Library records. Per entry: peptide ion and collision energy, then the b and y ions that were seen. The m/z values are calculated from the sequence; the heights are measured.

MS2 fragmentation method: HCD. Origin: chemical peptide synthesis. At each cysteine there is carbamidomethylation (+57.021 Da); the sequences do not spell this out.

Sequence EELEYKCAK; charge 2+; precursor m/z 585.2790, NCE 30
669.339 100 (y5)
456.236 100 (y7^2)
259.092 80 (b2)
798.381 78 (y6)
911.466 74 (y7)
506.276 44 (y4)
378.181 44 (y3)
147.113 33 (y1)
520.758 26 (y8^2)
372.177 12 (b3)
218.150 10 (y2)

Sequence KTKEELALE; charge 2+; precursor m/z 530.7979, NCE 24
457.271 100 (b8^2)
800.451 52 (b7)
261.145 47 (y2)
148.060 41 (y1)
913.535 28 (b8)
400.729 19 (b7^2)
729.414 14 (b6)
932.494 14 (y8)
332.182 6 (y3)
616.330 5 (b5)
831.446 4 (y7)
365.211 4 (b6^2)
230.150 3 (b2)
445.266 3 (y4)
358.245 3 (b3)
487.287 2 (b4)
574.308 1 (y5)

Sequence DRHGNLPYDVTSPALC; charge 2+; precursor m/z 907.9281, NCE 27
460.222 100 (y4)
762.365 73 (b14^2)
1355.634 41 (b12)
693.343 40 (b6)
818.908 39 (b15^2)
292.133 35 (y2)
1068.486 27 (b9)
179.048 26 (y1)
547.254 21 (y5)
678.321 20 (b12^2)
1167.554 19 (b10)
1268.602 18 (b11)
1122.514 15 (y10)
534.747 14 (b9^2)
1523.724 13 (b14)
584.281 9 (b10^2)
953.459 9 (b8)
726.847 8 (b13^2)
634.805 7 (b11^2)
648.302 7 (y6)
1636.808 7 (b15)
409.194 5 (b3)
580.259 5 (b5)
747.371 5 (y7)
850.415 4 (y15^2)
272.135 4 (b2)
363.170 2 (y3)
790.395 2 (b7)
1235.598 2 (y11)
466.216 2 (b4)
477.233 2 (b8^2)

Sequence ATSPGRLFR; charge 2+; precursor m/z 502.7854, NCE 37
175.119 100 (y1)
373.227 67 (y6^2)
416.743 44 (y7^2)
173.092 37 (b2)
467.267 31 (y8^2)
435.271 25 (y3)
745.447 16 (y6)
570.299 15 (b6)
830.452 14 (b8)
322.187 13 (y2)
832.479 11 (y7)
683.383 7 (b7)
648.394 3 (y5)
296.190 3 (y4^2)
324.701 2 (y5^2)
933.526 2 (y8)
591.373 1 (y4)
260.124 1 (b3)

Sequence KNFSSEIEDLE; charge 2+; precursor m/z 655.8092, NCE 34
148.060 100 (y1)
1050.474 73 (b9)
693.320 56 (b6)
261.145 45 (y2)
806.404 36 (b7)
390.214 14 (b3)
935.447 12 (b8)
564.278 11 (b5)
477.246 8 (b4)
1163.558 4 (b10)
376.171 3 (y3)
505.214 3 (y4)
468.227 2 (b8^2)
582.283 1 (b10^2)
403.706 1 (b7^2)
525.741 1 (b9^2)
347.164 1 (b6^2)
618.298 1 (y5)
921.405 1 (y8)

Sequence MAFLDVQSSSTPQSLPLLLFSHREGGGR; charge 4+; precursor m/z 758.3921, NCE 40
719.899 100 (y13^2)
932.513 46 (y17^2)
350.153 32 (b3)
203.085 32 (b2)
819.957 29 (y15^2)
346.183 15 (y4)
578.264 14 (b5)
614.831 13 (y11^2)
776.441 11 (y14^2)
883.987 10 (y16^2)
175.119 9 (y1)
558.289 9 (y10^2)
671.373 8 (y12^2)
677.333 7 (b6)
501.747 6 (y9^2)
475.226 6 (y5)
463.237 5 (b4)
1113.585 5 (y21^2)
1026.553 4 (y19^2)
622.011 3 (y17^3)
480.269 3 (y13^3)
983.037 3 (y18^2)
428.213 3 (y8^2)
805.391 2 (b7)
1070.069 2 (y20^2)
1438.791 2 (y13)
855.418 2 (y8)
892.423 2 (b8)
1002.486 2 (y9)
384.697 2 (y7^2)
631.327 2 (y6)
1115.570 2 (y10)
768.386 2 (y7)
289.162 1 (y3)
316.167 1 (y6^2)
1228.655 1 (y11)
1177.614 1 (y22^2)
979.455 1 (b9)
410.223 1 (y11^3)
238.117 1 (y5^2)